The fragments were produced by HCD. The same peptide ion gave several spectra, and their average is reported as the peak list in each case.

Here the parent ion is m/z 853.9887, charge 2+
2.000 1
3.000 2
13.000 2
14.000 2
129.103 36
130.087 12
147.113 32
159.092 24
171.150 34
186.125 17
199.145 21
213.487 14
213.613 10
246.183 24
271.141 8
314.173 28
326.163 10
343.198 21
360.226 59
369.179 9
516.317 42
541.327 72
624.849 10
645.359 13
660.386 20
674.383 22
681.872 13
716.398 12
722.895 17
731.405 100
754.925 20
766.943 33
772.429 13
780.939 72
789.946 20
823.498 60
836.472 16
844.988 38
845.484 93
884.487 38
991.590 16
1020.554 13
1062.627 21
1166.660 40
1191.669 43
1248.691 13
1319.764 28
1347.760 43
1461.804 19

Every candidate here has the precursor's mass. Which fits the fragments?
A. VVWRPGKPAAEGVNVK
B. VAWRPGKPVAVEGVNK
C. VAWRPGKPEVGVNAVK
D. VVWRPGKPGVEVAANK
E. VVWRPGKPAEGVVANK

The answer is A, VVWRPGKPAAEGVNVK. Looking at matched b and y ions, we get 22 for A, 9 for B, 5 for C, 8 for D and 10 for E.

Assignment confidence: 0.99
Annotated peaks:
147.113  y1
246.183  y2
360.226  y3
516.317  y5
645.359  y6
716.398  y7
884.487  y9
1166.660  y12
754.925  y14 2+
199.145  b2
541.327  b4
823.498  b7
991.590  b9
1062.627  b10
1191.669  b11
1248.691  b12
624.849  b12 2+
1347.760  b13
674.383  b13 2+
1461.804  b14
731.405  b14 2+
780.939  b15 2+
129.103  y1-H2O
130.087  y1-NH3
343.198  y3-NH3
722.895  b14-NH3 2+
772.429  b15-NH3 2+
171.150  a2
1319.764  a13
844.988  precursor-H2O 2+
845.484  precursor-NH3 2+
186.125  internal GK
271.141  internal GVN
369.179  internal PAAE
159.092  immonium W